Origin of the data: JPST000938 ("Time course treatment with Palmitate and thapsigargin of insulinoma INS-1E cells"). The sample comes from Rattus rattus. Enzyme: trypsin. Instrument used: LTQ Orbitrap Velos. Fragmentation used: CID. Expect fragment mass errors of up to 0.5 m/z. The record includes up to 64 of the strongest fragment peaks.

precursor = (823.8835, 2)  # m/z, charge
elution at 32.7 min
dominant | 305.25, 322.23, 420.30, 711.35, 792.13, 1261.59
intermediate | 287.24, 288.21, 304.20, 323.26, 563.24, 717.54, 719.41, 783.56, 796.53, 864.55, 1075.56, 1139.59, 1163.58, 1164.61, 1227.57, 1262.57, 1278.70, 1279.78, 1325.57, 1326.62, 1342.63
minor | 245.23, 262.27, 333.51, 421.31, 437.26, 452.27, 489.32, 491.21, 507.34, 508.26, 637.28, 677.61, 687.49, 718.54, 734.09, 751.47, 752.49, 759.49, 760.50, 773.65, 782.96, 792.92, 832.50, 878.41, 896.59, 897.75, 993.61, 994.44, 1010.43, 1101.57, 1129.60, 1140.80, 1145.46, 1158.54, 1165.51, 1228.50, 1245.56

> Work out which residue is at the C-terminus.
Residue: arginine (R).

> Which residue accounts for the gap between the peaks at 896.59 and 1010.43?
The gap is 113.84, which matches asparagine (N), residue mass 114.04.

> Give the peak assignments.
y2 (322.23), y3 (437.26), y4 (508.26), y5 (637.28), y6 (751.47), y7 (864.55), y10 (1227.57), b1 (420.30), b2 (507.34), b4 (783.56), b5 (896.59), b6 (1010.43), b7 (1139.59), b9 (1325.57), y2-H2O (304.20), y2-NH3 (305.25), y4-NH3 (491.21), b2-H2O (489.32), b5-H2O (878.41), b1 isotope (421.31), b5 isotope (897.75), y10 isotope (1228.50), b9 isotope (1326.62)

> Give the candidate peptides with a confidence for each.
[+304.2054]-DSM[+15.9949]EINEADFR
Confidence: 0.99